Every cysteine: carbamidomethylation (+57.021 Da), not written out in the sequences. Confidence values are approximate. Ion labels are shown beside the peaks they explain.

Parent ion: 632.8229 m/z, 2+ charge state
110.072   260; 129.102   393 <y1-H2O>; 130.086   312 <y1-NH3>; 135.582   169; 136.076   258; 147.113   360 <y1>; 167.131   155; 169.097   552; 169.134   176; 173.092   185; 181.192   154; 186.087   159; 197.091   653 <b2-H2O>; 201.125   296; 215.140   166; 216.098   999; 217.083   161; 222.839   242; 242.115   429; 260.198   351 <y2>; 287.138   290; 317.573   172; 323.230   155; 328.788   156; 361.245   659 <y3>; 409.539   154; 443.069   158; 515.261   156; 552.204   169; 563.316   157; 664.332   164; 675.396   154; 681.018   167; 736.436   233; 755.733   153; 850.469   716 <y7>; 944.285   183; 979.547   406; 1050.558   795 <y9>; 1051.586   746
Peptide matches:
  [+42.0106]-TAAENEFVTLK: 0.99
Modifications: acetylation on the N-terminus; Monoisotopic mass: 1263.6347 Da; Precursor mass error: -2.7 ppm; Intensity explained: 34%; Cleavages seen: 5 of 10; Observed mass: 1263.631 Da; Residues the ladder does not order: T1-A2, A3-E4, N5-V8

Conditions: Species sampled: Homo sapiens. For digestion, trypsin was used. Ions fragmented via HCD.